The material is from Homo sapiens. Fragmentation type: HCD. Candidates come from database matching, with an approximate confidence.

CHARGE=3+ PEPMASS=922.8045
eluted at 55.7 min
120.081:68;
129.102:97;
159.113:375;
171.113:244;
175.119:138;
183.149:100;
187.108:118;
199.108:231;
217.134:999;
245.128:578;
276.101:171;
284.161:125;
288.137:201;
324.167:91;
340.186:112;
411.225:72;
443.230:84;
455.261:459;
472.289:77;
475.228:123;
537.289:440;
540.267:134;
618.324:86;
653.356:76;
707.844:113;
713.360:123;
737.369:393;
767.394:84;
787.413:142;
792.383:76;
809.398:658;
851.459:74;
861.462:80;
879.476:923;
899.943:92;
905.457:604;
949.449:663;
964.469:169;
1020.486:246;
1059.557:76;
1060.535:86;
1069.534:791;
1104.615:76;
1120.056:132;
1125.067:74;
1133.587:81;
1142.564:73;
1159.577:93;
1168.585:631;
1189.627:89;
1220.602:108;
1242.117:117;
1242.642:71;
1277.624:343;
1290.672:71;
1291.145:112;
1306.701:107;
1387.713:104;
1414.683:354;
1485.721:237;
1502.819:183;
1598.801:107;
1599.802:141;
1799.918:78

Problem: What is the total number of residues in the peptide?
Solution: Length: 26 residues.

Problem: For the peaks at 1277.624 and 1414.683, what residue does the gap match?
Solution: The match is histidine (H): gap 137.059, residue mass 137.059.

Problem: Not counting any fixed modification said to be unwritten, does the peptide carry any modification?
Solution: No reportable modification.

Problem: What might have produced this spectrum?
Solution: SVPFPTPLEAEIAHGSLAPDAEPHQR - 99%

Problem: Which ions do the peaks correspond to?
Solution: 120.08 (imm(F)); 159.11 (a2); 171.11 (int. PT-CO); 175.12 (y1); 187.11 (b2); 199.11 (int. PT); 217.13 (int. PF-CO); 245.13 (int. PF); 284.16 (b3); 340.19 (int. PLE); 411.23 (int. PLEA); 443.23 (int. PFPT); 475.23 (y8++); 537.29 (y4); 540.27 (int. PLEAE); 707.84 (y13++); 737.37 (y6); 899.94 (y17++); 949.45 (y8); 964.47 (y18++); 1020.49 (y9); 1060.54 (y20-H2O++); 1069.53 (y20++); 1120.06 (y21++); 1159.58 (y22-H2O++); 1168.59 (b11); 1220.60 (y11); 1242.12 (y23++); 1277.62 (y12); 1414.68 (y13); 1485.72 (y14); 1598.80 (y15); 1599.80 (y15 isotope); 1799.92 (b18-H2O)